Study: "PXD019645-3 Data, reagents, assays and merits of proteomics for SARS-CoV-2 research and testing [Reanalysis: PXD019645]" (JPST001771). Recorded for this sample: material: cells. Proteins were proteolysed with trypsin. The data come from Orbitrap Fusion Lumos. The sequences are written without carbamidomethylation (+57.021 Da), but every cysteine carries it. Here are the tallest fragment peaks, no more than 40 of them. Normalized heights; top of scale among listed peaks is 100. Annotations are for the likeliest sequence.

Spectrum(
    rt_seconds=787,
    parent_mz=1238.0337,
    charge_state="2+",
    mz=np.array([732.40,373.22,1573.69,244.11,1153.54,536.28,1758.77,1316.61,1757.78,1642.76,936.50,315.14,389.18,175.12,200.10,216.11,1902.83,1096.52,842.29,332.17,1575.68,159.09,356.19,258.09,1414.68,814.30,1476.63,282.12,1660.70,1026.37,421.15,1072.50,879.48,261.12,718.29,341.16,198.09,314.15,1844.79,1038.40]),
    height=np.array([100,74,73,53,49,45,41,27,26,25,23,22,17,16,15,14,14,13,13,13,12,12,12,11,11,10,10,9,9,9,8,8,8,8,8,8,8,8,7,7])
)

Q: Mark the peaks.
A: 159.09 immonium W; 175.12 y1; 200.10 internal-AQ; 216.11 a2; 244.11 b2; 258.09 internal-PC; 261.12 internal-YP; 315.14 b3; 356.19 y3-NH3; 373.22 y3; 421.15 internal-PCY; 536.28 y4; 718.29 b7; 732.40 y6; 936.50 y8; 1096.52 y9; 1153.54 y10; 1316.61 y11; 1476.63 y12; 1573.69 y13; 1660.70 y14; 1757.78 y15; 1758.77 y15 isotope; 1844.79 y16

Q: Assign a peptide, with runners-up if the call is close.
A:
- GWAQMGSPSPCYGCGFPVYPTR, probability 0.99

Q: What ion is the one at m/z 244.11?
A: At m/z 244.11: b2, corresponding to the first 2 residues (GW), charge 1+.

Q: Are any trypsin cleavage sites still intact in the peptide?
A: None present.

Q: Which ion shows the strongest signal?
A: m/z 732.40 is due to y6, that is, the last 6 residues (PVYPTR), charge 1+.

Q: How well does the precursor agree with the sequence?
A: The expected m/z is 1238.0376, making the error -3.1 ppm.